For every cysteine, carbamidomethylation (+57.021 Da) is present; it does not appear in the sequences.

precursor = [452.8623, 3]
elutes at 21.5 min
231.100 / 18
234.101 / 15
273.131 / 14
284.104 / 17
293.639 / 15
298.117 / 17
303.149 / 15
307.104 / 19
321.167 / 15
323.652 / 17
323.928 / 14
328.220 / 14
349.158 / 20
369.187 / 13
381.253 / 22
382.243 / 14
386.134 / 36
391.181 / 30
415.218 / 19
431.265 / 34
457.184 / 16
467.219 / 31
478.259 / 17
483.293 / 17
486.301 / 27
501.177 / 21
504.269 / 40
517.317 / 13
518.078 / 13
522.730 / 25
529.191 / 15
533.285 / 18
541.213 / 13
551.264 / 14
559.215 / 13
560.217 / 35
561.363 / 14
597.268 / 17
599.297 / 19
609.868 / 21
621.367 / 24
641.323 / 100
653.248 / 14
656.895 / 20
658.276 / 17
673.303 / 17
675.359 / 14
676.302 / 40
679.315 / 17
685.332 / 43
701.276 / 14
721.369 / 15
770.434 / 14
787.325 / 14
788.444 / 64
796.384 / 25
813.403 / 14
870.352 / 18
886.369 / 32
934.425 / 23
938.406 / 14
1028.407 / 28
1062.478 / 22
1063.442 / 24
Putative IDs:
1) YMEEYHLDEK	99%
Mods: none | Elemental formula: C60H85N13O21S | Error: -3.9 ppm | Intensity explained: 22% | Cleavages seen: 7 of 9 | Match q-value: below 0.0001 | Organism: Flavobacterium johnsoniae
Matched peaks: 321.167: y5++, 391.181: y3, 467.219: y7++, 504.269: y4, 522.730: y8-H2O++, 541.213: b8++, 559.215: int(EEYH), 597.268: y9++, 641.323: y5, 1062.478: y8

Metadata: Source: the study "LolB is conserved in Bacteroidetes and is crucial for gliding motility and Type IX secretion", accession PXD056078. In terms of species, the sample is from Flavobacterium johnsoniae. The protease here was trypsin. The instrument was timsTOF Pro.